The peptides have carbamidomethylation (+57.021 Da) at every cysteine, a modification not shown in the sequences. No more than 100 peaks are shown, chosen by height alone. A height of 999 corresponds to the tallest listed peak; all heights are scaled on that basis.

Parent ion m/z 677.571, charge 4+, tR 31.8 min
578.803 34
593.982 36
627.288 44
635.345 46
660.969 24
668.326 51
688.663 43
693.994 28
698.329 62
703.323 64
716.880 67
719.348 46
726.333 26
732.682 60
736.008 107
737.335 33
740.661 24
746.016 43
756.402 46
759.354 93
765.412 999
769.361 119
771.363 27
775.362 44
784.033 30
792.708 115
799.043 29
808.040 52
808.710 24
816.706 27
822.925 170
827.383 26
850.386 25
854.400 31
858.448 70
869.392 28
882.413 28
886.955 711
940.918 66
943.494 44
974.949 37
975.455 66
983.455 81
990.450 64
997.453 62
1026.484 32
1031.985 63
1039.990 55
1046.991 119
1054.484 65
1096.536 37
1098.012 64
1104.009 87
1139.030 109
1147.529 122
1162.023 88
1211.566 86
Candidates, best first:
#1 GKTDKDGWYPPGHGDVFPSLM(ox)N(deam)SGK (confidence 15%)
#2 M(ox)GCSDFLEGRTEIVVKDCFWNK (confidence 10%)
#3 none of these (confidence 75%)
Annotated peaks for the leading candidate: 703.323 [y13(2+)], 769.361 [y21(3+)], 771.363 [y15-18(2+)], 850.386 [y8], 854.400 [b24(3+)], 997.453 [y9], 1031.985 [y19(2+)], 1096.536 [y10], 1211.566 [y11]

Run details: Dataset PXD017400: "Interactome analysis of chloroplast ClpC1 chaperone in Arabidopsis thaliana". Sample: Arabidopsis thaliana. Protease: trypsin. Tandem mass spectra were obtained on Q Exactive.